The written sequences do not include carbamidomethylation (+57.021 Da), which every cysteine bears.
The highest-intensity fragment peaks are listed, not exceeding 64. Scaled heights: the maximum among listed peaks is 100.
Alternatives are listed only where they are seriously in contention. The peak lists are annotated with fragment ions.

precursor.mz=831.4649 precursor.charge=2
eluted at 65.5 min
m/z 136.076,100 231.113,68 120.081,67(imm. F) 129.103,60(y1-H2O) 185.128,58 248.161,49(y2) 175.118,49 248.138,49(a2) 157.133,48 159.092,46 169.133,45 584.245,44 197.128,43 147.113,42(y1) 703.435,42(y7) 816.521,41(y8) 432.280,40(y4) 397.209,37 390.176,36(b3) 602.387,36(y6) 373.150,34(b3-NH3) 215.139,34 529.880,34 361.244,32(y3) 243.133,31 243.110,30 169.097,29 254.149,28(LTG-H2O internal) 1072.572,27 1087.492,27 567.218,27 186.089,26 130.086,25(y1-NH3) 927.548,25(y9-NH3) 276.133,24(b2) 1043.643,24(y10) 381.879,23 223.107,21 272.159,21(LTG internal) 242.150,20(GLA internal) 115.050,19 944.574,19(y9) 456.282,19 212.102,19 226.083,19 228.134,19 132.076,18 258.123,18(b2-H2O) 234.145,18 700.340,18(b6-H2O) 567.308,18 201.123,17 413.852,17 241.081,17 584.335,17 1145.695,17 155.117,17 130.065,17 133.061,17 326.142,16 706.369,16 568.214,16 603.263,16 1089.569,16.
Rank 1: QFNQTVQLTGLALTK
Confidence: confident
Modified residues: none
Share of listed intensity explained: 38%
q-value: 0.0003
Precursor neutral mass: 1660.915 Da
Residues whose order the peaks leave open: Q1-F2, Q4-T5, G10-L11

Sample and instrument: Digestion protease: trypsin. How were the spectra acquired? On Q Exactive, using HCD.